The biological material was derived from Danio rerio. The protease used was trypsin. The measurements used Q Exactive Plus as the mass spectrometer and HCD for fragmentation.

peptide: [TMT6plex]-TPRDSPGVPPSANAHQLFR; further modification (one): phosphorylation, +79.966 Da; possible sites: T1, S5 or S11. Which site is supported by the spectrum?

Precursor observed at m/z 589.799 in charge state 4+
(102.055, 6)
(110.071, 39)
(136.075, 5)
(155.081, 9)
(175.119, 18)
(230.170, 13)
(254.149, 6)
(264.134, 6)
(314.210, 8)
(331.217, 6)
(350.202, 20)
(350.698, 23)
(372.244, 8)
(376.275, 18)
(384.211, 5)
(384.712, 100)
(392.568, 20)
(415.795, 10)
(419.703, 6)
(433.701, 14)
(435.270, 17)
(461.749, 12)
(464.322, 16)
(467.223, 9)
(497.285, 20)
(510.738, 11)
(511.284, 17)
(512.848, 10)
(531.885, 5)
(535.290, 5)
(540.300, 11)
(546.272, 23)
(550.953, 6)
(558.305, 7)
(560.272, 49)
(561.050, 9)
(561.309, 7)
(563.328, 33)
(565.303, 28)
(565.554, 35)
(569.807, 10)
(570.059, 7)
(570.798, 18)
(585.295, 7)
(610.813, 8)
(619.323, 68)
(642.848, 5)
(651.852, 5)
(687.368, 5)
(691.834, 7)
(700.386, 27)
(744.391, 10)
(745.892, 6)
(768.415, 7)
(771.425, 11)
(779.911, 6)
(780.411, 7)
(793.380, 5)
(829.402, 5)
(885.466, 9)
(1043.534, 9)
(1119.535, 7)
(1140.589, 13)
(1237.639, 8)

Site = S5; peptide = [TMT6plex]-TPRDS[Phospho]PGVPPSANAHQLFR. The observation of b1 at 331.217 and b4++ at 350.202 is consistent with S5 and inconsistent with T1. On the basis of b8++ at 560.272, y10++ at 570.798 and y11++ at 619.323, the site that fits is S5, not S11.

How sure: very strong
Peak assignments: 384.712: b5-H3PO4++, 619.323: y11++, 560.272: b8++, 110.071: Imm-H, 565.554: precursor-H3PO4++++ isotope, 563.328: y4, 565.303: precursor-H3PO4++++, 700.386: y5, 350.698: y5++, 350.202: b4++, 570.798: y10++, 175.119: y1, 435.270: y3, 511.284: b8-H3PO4++, 433.701: b5++, 230.170: tag ion, 1140.589: y10, 461.749: b7-H3PO4++, 771.425: y6, 510.738: b7++, 744.391: b13-H3PO4++, 467.223: PPSAN internal, 885.466: y7, 155.081: PG internal, 1043.534: y9, 1237.639: y11, 610.813: y11-NH3++, 585.295: precursor-H2O++++, 768.415: b5-H3PO4, 691.834: b11-H2O++, 1119.535: b8, 780.411: y15-H3PO4++, 745.892: y14++, 331.217: b1, 779.911: b14-H3PO4++, 254.149: PGV internal, 687.368: b12-H3PO4++, 651.852: b11-H3PO4++, 793.380: b13++, 535.290: PGVPPS internal